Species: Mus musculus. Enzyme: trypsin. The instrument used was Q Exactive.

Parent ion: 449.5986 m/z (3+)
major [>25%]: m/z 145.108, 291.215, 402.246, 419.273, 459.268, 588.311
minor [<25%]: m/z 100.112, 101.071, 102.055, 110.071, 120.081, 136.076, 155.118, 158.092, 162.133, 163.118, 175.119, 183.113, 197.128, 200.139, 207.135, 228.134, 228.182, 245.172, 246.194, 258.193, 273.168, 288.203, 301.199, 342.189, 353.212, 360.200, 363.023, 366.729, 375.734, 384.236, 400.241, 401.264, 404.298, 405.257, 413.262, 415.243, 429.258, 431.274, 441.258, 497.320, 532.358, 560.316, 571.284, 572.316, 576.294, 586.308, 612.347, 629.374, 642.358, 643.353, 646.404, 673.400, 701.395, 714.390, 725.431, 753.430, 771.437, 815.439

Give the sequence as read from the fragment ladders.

The precursor ion (m/z 449.5986, charge 3+) has a neutral mass of 1345.774 Da.

y ions read from the C-terminal end; the starting point is water plus a proton (19.018):
y1 291.215: +272.197 = K(+144.10)
y2 419.273: +128.058 = Q
y3 532.358: +113.085 = L/I
y4 646.404: +114.046 = N
From the end of the y ladder to the whole peptide (MH+): 700.38 = residues left unassigned

b series, read from the N-terminus, starting from a proton (1.007):
b1 273.168: +272.161 = Q with the terminal +144.10
b2 360.200: +87.032 = S
b3 459.268: +99.068 = V
b4 588.311: +129.043 = E
b5 701.395: +113.084 = L/I
b6 815.439: +114.044 = N
Remaining mass between the last b ion and MH+ - H2O: 513.33 = residues left unassigned

Record: peptide [iTRAQ4plex]-QSVEINLQK[iTRAQ4plex], matched; mass 1345.781 Da, calculated. The mass differences alone cannot distinguish L from I.

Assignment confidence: 99%
Fragment assignments:
101.07	immonium Q
102.06	immonium E
145.11	whole tag
200.14	internal IN-CO
228.13	internal IN
245.17	a_1
273.17	b_1
291.22	y_1
342.19	b_2-H2O
360.20	b_2
401.26	y_2-H2O
402.25	y_2-NH3
419.27	y_2
431.27	a_3
441.26	b_3-H2O
459.27	b_3
532.36	y_3
560.32	a_4
571.28	b_4-NH3
588.31	b_4
629.37	y_4-NH3
646.40	y_4
673.40	a_5
701.40	b_5
815.44	b_6